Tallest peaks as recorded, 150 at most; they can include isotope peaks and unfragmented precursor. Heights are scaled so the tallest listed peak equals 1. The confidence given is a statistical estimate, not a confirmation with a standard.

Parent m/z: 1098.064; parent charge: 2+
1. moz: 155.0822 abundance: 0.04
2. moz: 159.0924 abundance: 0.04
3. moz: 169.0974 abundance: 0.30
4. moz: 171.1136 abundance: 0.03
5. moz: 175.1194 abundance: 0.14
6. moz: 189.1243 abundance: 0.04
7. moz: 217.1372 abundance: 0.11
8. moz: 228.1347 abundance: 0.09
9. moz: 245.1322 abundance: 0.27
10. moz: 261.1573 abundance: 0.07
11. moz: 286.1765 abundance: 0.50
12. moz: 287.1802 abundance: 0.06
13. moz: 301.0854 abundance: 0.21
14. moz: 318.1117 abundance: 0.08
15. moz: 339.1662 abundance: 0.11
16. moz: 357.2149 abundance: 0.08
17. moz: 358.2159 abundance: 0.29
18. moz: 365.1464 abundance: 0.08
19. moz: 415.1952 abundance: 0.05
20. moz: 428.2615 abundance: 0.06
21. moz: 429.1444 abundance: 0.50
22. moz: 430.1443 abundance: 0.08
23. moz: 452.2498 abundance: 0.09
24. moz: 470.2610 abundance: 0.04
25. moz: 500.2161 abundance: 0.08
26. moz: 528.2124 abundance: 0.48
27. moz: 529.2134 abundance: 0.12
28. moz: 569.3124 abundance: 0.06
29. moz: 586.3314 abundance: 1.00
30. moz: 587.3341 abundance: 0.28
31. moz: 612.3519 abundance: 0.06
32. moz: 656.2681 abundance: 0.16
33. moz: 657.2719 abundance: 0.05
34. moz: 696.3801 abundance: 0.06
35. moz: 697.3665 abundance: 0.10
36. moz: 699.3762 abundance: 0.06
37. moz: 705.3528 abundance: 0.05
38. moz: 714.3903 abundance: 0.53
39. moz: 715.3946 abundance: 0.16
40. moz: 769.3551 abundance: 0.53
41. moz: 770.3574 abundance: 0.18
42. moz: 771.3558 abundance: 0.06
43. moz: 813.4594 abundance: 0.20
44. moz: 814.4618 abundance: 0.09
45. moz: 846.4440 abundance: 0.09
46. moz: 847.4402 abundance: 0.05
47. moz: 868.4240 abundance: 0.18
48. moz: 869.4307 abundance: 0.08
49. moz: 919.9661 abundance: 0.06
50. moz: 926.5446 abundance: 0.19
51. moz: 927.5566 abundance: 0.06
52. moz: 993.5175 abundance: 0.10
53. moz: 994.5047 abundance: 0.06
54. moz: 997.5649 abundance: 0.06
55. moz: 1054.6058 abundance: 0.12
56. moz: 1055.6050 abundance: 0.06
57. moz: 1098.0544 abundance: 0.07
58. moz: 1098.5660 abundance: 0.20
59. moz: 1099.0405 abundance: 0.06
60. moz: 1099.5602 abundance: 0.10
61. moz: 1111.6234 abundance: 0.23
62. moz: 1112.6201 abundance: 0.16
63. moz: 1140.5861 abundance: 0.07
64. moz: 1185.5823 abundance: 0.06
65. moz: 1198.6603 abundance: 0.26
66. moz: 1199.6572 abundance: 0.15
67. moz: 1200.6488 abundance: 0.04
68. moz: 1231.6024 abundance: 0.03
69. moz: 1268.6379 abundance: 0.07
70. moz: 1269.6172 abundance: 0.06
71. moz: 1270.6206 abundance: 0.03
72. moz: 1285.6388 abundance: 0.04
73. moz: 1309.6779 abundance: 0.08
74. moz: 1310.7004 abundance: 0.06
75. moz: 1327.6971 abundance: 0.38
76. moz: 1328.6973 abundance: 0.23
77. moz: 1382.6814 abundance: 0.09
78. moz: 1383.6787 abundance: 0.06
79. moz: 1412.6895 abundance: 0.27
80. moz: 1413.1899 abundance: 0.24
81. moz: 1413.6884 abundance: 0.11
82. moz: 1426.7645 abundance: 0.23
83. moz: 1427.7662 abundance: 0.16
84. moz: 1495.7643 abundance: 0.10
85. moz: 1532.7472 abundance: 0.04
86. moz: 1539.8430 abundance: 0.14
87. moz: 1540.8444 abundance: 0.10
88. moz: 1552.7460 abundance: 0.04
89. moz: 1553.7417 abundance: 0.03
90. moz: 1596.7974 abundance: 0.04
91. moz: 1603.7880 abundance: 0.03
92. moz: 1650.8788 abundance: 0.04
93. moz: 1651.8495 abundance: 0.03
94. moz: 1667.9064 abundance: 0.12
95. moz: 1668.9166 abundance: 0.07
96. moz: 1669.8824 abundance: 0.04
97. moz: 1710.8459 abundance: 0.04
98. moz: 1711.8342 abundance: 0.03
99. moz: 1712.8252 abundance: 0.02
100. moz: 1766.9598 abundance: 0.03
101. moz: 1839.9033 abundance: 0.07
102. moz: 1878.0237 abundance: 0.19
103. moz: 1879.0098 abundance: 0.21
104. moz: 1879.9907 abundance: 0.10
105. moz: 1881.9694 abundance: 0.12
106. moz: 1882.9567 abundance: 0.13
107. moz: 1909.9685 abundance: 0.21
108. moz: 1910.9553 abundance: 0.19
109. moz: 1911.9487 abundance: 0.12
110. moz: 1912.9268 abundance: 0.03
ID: IRENVSFFFQNITNQAPAV [99%]
Modified residues: none; Theoretical neutral mass: 2194.1171 Da; Explained intensity: 16%; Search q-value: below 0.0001; Protein match: DNA repair and recombination protein RAD54B (Rad54b, Q6PFE3); Residues: 868-886; Measured neutral mass: 2194.113 Da; Order taken from the database: I1-V5, A18-V19
Fragment annotation:
189.12 → y2
286.18 → y3
357.21 → y4
813.46 → y8
612.35 → b5
699.38 → b6
846.44 → b7
993.52 → b8
1140.59 → b9
1268.64 → b10
1382.68 → b11
1495.76 → b12
1596.80 → b13
1710.85 → b14
919.97 → b15(2+)
1909.97 → b16
171.11 → y2-H2O
1185.58 → y11-NH3
1881.97 → a16
287.18 → y3 isotope
814.46 → y8 isotope
847.44 → b7 isotope
1383.68 → b11 isotope
1882.96 → a16 isotope

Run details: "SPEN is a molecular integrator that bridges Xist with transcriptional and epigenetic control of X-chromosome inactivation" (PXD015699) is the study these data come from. The sample was obtained from Mus musculus. The sample: material: nuclear extract; extract: GFP-trap immunoprecipitate. The digestion used trypsin. Which instrument and fragmentation? Q Exactive HF-X and HCD.